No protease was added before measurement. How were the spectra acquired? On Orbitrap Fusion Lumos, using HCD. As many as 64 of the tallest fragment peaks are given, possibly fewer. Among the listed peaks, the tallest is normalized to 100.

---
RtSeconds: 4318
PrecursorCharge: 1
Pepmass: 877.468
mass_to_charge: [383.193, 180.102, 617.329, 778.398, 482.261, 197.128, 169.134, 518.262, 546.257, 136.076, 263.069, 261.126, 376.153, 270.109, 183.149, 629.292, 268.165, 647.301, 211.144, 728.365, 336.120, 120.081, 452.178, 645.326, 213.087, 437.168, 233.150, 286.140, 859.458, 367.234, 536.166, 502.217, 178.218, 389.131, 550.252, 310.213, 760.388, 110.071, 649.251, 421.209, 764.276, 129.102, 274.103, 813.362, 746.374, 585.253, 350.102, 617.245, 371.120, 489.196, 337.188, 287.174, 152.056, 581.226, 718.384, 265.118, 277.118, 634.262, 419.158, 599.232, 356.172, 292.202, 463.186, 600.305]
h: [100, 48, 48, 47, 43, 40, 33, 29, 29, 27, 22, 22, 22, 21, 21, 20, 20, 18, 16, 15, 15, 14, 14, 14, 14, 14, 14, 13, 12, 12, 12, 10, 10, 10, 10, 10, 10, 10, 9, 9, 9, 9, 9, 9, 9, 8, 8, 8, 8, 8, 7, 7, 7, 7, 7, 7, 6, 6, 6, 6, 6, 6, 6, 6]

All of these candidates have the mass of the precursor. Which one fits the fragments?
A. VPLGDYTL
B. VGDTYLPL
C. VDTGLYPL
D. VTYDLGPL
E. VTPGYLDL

Answer: A

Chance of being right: 0.99
Fragment annotation:
immonium Y 136.076
a2+ 169.134
b2+ 197.128
y2+ 233.150
int. PLG 268.165
int. LGD 286.140
b3+ 310.213
int. GDY 336.120
b4+ 367.234
int. PLGD 383.193
int. GDYT 437.168
b5+ 482.261
int. PLGDY 546.257
y5-H2O+ 550.252
a6+ 617.329
b6+ 645.326
int. PLGDYT 647.301
b7-H2O+ 728.365
b7+ 746.374
y7-H2O+ 760.388
y7+ 778.398
p-H2O+ 859.458